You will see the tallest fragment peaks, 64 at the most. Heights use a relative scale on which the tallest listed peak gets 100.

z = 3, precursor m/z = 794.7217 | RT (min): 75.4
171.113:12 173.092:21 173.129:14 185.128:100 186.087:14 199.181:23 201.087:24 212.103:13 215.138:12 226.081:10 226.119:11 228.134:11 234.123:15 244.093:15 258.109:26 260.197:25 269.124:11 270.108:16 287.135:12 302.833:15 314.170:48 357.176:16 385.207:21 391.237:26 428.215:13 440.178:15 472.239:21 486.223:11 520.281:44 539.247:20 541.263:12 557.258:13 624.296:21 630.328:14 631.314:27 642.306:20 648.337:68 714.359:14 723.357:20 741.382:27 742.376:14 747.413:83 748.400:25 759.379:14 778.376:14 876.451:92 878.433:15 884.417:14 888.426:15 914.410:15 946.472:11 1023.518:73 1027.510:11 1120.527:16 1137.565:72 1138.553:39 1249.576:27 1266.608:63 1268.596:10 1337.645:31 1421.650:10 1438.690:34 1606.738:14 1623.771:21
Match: AIEASSTVGQTAENFEVQEMLK
Chance of being right: 99%
Molecular formula: C101H164N26O38S
Precursor mass error: +0.5 ppm
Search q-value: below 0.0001
From protein: Cytospin-B (Specc1, Q5SXY1)
Position in protein: 564-585
Protein's organism: Mus musculus
Stretches of unproven order: A1-I2, S6-V8, G9-Q10, L21-K22
Fragment assignments:
173.092 → internal-TA
185.128 → b2
186.087 → internal-GQ
201.087 → internal-EA
226.081 → internal-EN-18
228.134 → internal-VQ
244.093 → internal-EN
258.109 → internal-QE
260.197 → y2
269.124 → internal-GQT-18
287.135 → internal-GQT
314.170 → b3
357.176 → internal-EVQ
385.207 → b4
391.237 → y3
472.239 → b5
486.223 → internal-EVQE
520.281 → y4
541.263 → b6-18
630.328 → y5-18
631.314 → y5-17
642.306 → b7-18
648.337 → y5
741.382 → b8-18
747.413 → y6
759.379 → b8
876.451 → y7
1023.518 → y8
1027.510 → b11-18
1120.527 → y9-17
1137.565 → y9
1249.576 → y10-17
1266.608 → y10
1337.645 → y11
1421.650 → y12-17
1438.690 → y12
1606.738 → y14-17
1623.771 → y14

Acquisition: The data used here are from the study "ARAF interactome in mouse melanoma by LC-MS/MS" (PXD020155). Source organism: Mus musculus. Sample conditions: strain: NRAS-mutated mouse melanoma cells; material: cultured melanoma cells; medium: HAM F-12 with 10% fetal bovine serum; extract: anti-ARAF immunoprecipitation, on-bead tryptic digest. Peptides were produced with trypsin as the protease. The instrument in this experiment was Q Exactive HF-X; ions were fragmented by HCD.